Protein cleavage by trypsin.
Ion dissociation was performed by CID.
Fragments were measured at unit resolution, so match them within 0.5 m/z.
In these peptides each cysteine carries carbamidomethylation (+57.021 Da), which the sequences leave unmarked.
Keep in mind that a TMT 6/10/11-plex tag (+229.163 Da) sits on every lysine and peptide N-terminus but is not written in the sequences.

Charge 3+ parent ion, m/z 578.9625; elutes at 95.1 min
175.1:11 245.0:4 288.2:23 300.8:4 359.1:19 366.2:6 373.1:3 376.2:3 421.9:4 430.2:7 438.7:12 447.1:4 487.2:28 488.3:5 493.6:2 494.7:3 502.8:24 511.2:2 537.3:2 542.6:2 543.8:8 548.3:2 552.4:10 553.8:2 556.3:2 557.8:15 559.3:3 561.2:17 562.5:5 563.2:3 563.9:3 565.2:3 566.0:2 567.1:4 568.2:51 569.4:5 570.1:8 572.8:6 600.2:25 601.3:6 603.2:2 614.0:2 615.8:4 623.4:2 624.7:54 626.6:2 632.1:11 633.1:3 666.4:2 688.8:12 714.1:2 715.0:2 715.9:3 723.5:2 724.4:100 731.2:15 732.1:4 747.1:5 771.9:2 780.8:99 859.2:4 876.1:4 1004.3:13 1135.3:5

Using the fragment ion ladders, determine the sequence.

Precursor m/z 578.9625 at 3+ works out to 1733.866 Da neutral mass.

We read the y series from the C-terminus, starting from water plus a proton (19.018):
y1 175.1: +156.1 = R
y2 288.2: +113.1 = L/I
y3 359.1: +70.9 = A
y4 487.2: +128.1 = Q
y5 600.2: +113.0 = L/I
y6 731.2: +131.0 = M
From the end of the y ladder to the whole peptide (MH+): 1003.7 = a gap of unknown composition

Beginning at a proton (1.007), read the b ions from the N-terminus:
b? 632.1: +631.1 = a gap of unknown composition
b? 747.1: +115.0 = D
b? 876.1: +129.0 = E
b? 1004.3: +128.2 = Q
b? 1135.3: +131.0 = M

The steps fix [631.1]DEQMLQALR, where a mass stands for residues that they leave open. Mass does not tell L from I, so L stands for either.

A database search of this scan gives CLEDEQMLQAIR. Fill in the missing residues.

Gap 631.1 -> (+229.16)-C(+57.02)LE (631.320)
The whole peptide comes to 1733.864 Da, against 1733.866 measured.

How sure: very strong, 99%
Annotation:
724.4 → b10++
780.8 → b11++
624.7 → b8++
568.2 → b7++
487.2 → y4
600.2 → y5
502.8 → b6++
288.2 → y2
359.1 → y3
731.2 → y6
1004.3 → b6
438.7 → b5++
688.8 → b9++
632.1 → b3
175.1 → y1
552.4 → y9++
543.8 → y9-NH3++ or y9-H2O++
430.2 → y7++
366.2 → y6++
601.3 → y5 M+1
488.3 → y4 M+1
1135.3 → b7
747.1 → b4
876.1 → b5
732.1 → y6 M+1
633.1 → b3 M+1
494.7 → y8++